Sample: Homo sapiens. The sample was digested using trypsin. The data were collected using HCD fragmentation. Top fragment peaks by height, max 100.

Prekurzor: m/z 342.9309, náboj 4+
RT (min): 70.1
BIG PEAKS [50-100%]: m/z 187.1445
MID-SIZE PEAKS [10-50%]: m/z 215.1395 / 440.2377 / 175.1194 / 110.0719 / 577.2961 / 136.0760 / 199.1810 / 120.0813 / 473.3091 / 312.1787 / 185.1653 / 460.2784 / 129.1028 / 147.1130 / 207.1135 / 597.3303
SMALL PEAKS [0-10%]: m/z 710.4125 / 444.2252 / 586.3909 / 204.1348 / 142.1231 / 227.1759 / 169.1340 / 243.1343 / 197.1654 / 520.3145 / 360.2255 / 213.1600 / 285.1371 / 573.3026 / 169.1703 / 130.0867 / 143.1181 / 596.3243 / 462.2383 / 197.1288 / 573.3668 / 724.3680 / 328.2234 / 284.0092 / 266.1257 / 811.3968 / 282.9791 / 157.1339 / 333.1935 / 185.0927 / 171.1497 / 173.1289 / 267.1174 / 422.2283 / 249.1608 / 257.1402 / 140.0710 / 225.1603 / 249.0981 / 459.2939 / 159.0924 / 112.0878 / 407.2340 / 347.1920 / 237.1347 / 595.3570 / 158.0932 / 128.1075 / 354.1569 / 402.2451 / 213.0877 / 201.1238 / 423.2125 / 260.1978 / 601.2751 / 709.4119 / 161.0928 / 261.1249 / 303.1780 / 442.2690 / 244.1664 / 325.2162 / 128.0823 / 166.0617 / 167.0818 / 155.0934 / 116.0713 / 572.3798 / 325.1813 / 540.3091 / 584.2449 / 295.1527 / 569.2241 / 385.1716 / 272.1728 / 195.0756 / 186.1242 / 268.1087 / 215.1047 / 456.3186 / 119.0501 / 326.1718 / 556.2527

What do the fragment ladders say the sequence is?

For precursor m/z 342.9309 and charge 4+: neutral mass 1367.694 Da.

y ions read from the C-terminal end; the starting point is water plus a proton (19.018):
y1 175.1194: +156.1016 = R
y2 312.1787: +137.0593 = H
y3 440.2377: +128.0590 = Q
y4 577.2961: +137.0584 = H
y5 724.3680: +147.0719 = F
y6 811.3968: +87.0288 = S
Last y ion to MH+: 557.30 = a gap, not read here

b series, N-terminal residue first, counted from a proton (1.007):
b2 215.1395: +214.1322 = a gap, perhaps L/I + T
b3 328.2234: +113.0839 = L/I

The complement of y 811.3968 lies 230.09 from b 328.2234: a gap, perhaps E + T

Combined: <gap 214.1322>L<gap 230.09>SFHQHR. These steps give only the mass of each gap. Leu and Ile weigh the same, so both are written L.

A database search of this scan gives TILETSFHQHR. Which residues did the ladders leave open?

214.1322 = TI (calculated 214.132)
230.09 = ET (calculated 230.090)
The whole peptide comes to 1367.695 Da, against 1367.694 measured.

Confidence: 0.99
Peak identities: 110.07 = imm(H) | 112.09 = imm(R-NH3) | 120.08 = imm(F) | 158.09 = y1-NH3 | 175.12 = y1 | 187.14 = a2 | 197.13 = b2-H2O | 199.18 = internal IL-CO | 215.14 = b2 | 227.18 = internal IL | 243.13 = internal LE | 257.14 = internal FH-CO | 266.13 = internal HQ | 285.14 = internal FH | 295.15 = y2-NH3 | 312.18 = y2 | 328.22 = b3 | 422.23 = y3-H2O | 423.21 = y3-NH3 | 440.24 = y3 | 540.31 = b5-H2O | 577.30 = y4 | 724.37 = y5 | 811.40 = y6